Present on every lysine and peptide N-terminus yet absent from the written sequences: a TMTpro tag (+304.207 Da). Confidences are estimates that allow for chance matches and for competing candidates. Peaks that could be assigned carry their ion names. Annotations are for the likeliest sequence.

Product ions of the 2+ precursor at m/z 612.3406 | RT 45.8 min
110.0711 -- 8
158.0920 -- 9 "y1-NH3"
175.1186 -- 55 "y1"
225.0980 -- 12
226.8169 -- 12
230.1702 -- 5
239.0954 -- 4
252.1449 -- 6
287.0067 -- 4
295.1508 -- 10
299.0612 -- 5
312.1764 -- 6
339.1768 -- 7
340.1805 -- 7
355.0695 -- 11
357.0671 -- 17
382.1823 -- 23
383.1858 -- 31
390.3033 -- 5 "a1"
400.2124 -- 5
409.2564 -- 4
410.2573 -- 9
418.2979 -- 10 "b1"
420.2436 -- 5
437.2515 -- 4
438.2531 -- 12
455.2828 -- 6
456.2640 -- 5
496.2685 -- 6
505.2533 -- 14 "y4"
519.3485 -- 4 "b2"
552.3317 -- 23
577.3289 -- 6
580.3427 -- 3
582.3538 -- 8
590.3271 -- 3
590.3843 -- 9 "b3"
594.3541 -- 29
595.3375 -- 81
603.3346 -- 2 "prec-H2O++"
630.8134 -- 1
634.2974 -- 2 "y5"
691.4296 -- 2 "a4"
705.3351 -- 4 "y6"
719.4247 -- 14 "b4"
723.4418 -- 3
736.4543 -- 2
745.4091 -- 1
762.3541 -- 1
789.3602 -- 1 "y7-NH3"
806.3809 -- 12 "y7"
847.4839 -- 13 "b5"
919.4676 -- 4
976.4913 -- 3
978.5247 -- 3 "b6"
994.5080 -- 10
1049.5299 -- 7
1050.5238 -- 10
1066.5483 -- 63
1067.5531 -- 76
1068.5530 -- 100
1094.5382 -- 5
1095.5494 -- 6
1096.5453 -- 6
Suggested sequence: ITAEQMAR
Confidence: 0.99
Also possible: n/a
Intensity explained: 19%
Cleavages seen: 7 of 7
Source protein: VWFA domain-containing protein (Bd0412, Q6MQP8)
Residues: 223-230
Precursor neutral mass: 1222.667 Da
Order taken from the database: none

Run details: Sample source (organism): Bdellovibrio bacteriovorus HD100. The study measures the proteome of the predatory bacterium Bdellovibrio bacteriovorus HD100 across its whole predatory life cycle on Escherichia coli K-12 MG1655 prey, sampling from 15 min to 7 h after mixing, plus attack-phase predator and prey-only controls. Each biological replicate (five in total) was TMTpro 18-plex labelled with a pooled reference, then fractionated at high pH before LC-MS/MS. Sample conditions: strain: HD100 and K-12 MG1655; material: cell pellet; genotype: wild type; medium: Ca/HEPES buffer. Proteolysis: trypsin. The measurements were made on Orbitrap Fusion Lumos.